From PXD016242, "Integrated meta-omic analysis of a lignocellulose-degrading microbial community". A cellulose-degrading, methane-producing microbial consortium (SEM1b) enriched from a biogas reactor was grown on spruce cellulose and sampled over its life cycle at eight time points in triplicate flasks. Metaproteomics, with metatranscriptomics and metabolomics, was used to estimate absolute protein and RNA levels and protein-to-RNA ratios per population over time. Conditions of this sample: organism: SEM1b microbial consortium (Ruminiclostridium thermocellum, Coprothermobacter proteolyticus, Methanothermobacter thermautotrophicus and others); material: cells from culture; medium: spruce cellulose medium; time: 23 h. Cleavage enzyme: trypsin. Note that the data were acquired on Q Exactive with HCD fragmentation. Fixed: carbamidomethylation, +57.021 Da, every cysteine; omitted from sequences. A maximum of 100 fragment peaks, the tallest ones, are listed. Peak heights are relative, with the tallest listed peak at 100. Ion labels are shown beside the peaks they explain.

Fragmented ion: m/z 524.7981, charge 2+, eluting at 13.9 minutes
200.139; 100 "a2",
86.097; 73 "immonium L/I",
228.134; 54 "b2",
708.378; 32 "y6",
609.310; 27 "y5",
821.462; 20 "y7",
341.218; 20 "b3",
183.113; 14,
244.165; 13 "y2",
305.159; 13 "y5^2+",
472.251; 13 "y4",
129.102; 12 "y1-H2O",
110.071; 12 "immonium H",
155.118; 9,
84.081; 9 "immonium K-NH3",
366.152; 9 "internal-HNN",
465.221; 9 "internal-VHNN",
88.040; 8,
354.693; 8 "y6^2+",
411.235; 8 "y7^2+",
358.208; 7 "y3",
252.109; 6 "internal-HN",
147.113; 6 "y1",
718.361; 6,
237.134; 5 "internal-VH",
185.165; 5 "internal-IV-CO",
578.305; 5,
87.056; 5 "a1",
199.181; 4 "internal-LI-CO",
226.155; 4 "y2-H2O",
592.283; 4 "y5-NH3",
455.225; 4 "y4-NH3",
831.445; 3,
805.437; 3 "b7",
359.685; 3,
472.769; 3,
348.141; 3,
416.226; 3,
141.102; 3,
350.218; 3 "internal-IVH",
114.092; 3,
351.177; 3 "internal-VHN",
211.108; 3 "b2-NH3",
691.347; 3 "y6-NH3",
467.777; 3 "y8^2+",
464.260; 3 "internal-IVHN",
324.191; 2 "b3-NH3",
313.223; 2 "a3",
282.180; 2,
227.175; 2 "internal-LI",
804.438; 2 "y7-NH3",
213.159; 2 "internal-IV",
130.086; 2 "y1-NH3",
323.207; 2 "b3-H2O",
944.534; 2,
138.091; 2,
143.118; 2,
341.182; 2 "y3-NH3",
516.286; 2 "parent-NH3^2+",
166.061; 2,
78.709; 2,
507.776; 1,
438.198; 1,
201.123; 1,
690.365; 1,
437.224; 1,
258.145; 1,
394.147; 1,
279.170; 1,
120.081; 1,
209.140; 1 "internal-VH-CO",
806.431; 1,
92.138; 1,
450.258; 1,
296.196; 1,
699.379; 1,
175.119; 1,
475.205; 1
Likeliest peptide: NLIVHNNPK
Confidence: confident, 99%
Mods: none
Calculated monoisotopic mass: 1047.5825 Da
Error: -0.8 ppm
Share of listed intensity explained: 85%
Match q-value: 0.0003
Observed mass: 1047.582 Da
Residues whose order the peaks leave open: none